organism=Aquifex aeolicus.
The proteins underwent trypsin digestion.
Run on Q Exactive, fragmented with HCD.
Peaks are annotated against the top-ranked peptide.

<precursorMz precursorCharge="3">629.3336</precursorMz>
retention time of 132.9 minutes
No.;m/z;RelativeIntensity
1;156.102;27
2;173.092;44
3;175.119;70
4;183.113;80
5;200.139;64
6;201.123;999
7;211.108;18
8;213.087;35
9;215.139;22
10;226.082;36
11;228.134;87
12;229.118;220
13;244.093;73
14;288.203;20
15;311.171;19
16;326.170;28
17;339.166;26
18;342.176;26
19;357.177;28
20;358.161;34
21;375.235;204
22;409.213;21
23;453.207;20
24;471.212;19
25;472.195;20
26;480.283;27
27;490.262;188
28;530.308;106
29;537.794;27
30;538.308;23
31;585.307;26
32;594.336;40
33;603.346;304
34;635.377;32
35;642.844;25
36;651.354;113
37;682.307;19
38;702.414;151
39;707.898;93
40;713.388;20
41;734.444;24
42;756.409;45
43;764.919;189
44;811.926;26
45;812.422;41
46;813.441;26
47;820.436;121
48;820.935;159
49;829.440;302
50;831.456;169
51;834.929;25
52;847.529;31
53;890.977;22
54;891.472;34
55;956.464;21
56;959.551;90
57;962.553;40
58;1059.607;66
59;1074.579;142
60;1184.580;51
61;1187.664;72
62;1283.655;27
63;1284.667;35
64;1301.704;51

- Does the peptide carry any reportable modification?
  No modification to report.

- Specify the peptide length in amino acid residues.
  A total of 16 residues.

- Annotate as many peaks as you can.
  175.119 = y1 | 200.139 = NL-28 internal | 201.123 = a2 | 211.108 = b2-18 | 226.082 = EN-18 internal | 228.134 = NL internal | 229.118 = b2 | 244.093 = EN internal | 288.203 = y2 | 339.166 = LEN-18 internal | 342.176 = NLN internal | 357.177 = LEN internal | 358.161 = b3 | 375.235 = y3 | 480.283 = y8^2+ | 490.262 = y4 | 537.794 = y9^2+ | 594.336 = y10^2+ | 603.346 = y5 | 642.844 = y11-17^2+ | 651.354 = y11^2+ | 682.307 = b6-17 | 702.414 = y6 | 707.898 = y12^2+ | 756.409 = y13-17^2+ | 764.919 = y13^2+ | 812.422 = b7 | 813.441 = y7-18 | 820.436 = y14-18^2+ | 820.935 = y14-17^2+ | 829.440 = y14^2+ | 831.456 = y7 | 959.551 = y8 | 1074.579 = y9 | 1184.580 = b10 | 1187.664 = y10 | 1283.655 = b11 | 1284.667 = b11 iso1 | 1301.704 = y11

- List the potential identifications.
  DLENLNLDKEVLDSIR
Match probability: 99%

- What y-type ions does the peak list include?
  y1, y2, y3, y4, y5, y6, y7, y8, y9, y10, y11, y12, y13 and y14.

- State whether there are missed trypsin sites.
  1 skipped, after K9.

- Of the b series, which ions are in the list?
  b2, b3, b7, b10 and b11.